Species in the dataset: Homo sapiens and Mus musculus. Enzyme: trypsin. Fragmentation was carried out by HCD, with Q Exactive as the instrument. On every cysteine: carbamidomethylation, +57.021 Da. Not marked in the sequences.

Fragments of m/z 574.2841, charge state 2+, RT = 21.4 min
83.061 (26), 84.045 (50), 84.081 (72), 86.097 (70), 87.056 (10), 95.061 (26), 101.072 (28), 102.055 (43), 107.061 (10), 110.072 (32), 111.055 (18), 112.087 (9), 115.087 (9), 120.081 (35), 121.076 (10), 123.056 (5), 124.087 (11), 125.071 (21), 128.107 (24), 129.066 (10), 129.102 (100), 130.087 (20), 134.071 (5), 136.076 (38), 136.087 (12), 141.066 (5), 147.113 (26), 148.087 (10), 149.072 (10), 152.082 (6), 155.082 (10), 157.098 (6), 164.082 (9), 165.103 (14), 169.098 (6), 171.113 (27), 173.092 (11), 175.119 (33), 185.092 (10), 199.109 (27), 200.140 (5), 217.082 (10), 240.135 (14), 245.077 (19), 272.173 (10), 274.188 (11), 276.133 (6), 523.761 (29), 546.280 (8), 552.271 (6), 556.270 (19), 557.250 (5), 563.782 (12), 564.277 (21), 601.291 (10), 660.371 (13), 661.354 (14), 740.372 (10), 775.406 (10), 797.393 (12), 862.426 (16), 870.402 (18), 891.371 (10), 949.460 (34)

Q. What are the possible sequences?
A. {"TPSSDGTVEVR": "secure, 99%"}

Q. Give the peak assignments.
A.
84.05,E-H2O immonium
102.06,E immonium
112.09,R-NH3 immonium
171.11,a2
175.12,y1
199.11,b2
274.19,y2
523.76,y10++
660.37,y6
775.41,y7
862.43,y8
949.46,y9

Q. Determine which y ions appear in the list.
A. y1, y2, y6, y7, y8, y9 and y10.